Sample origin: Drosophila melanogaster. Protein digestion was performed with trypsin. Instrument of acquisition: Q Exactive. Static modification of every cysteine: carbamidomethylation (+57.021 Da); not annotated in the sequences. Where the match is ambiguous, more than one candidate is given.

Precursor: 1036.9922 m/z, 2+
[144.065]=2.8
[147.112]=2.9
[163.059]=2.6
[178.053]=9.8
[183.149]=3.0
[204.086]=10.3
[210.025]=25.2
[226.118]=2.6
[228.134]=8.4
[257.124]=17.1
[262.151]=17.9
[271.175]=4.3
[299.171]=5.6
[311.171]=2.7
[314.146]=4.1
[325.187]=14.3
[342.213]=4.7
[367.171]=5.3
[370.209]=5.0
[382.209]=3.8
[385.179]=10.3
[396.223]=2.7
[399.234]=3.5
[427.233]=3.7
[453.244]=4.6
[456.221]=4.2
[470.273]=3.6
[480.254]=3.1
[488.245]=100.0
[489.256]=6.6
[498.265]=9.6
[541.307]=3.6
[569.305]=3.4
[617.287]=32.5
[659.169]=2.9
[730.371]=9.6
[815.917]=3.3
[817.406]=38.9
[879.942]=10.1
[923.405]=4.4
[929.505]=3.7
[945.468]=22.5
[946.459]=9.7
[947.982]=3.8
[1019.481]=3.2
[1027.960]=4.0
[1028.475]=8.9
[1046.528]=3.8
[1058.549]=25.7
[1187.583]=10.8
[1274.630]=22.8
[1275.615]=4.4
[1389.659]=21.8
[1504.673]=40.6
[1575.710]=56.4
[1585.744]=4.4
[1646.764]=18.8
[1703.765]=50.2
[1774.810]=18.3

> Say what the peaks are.
228.13 (b3) | 257.12 (int(GGAA)) | 262.15 (y2) | 271.18 (a4) | 299.17 (b4) | 342.21 (a5) | 370.21 (b5) | 399.23 (a6) | 427.23 (b6) | 470.27 (a7) | 480.25 (b7-H2O) | 488.25 (y4) | 498.27 (b7) | 541.31 (a8) | 569.31 (b8) | 617.29 (y5) | 730.37 (y6) | 817.41 (y7) | 945.47 (y8) | 1028.48 (p-NH3²⁺) | 1058.55 (y9) | 1187.58 (y10) | 1274.63 (y11) | 1389.66 (y12) | 1504.67 (y13) | 1575.71 (y14) | 1585.74 (b17) | 1646.76 (y15) | 1703.77 (y16) | 1774.81 (y17)

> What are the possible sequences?
LGGAAGAADDSELQSLEPESR
Confidence: secure

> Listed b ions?
b3, b4, b5, b6, b7, b8 and b17.

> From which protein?
Msr-110, isoform C (Msr-110, Q8IQ63), residues 124 to 144 (not unique: other genes encoding it, 1).

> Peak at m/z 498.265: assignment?
m/z 498.265, ion b7, the first 7 residues (LGGAAGA), charge 1+.